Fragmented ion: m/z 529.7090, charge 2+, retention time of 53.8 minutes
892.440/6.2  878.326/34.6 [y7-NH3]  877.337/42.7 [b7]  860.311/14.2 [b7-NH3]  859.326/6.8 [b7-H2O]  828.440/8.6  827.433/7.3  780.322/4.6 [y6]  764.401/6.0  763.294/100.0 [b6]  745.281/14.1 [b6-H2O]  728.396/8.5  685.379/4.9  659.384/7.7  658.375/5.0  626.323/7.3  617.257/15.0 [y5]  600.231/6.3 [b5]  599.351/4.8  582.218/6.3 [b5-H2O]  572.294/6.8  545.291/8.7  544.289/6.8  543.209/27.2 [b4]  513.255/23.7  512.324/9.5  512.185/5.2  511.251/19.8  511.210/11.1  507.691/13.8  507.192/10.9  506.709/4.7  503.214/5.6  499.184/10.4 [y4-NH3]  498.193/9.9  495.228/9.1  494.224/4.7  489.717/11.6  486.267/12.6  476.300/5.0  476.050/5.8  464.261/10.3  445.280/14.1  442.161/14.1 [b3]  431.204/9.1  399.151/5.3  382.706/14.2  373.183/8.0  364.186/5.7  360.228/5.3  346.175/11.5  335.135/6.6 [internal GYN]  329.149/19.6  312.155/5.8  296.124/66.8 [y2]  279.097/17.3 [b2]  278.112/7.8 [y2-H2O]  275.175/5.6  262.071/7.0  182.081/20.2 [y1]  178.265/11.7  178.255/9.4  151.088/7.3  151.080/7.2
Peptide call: YDYTGYNY (99%)
Mods: none
Elemental formula: C50H59N9O17
Theoretical neutral mass: 1057.4029 Da
Precursor mass error: +0.5 ppm
Share of listed intensity explained: 50%
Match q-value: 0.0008
Taxon: Homo sapiens

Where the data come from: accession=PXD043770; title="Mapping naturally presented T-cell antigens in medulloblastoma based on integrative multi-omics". The sample was sourced from Homo sapiens. Recorded for this sample: material: brain tumor tissue; clinical group: medulloblastoma; extract: HLA class I immunoprecipitation (W6/32). The workflow contained no protease digestion step. Instrument = Orbitrap Fusion Lumos; fragmentation = CID.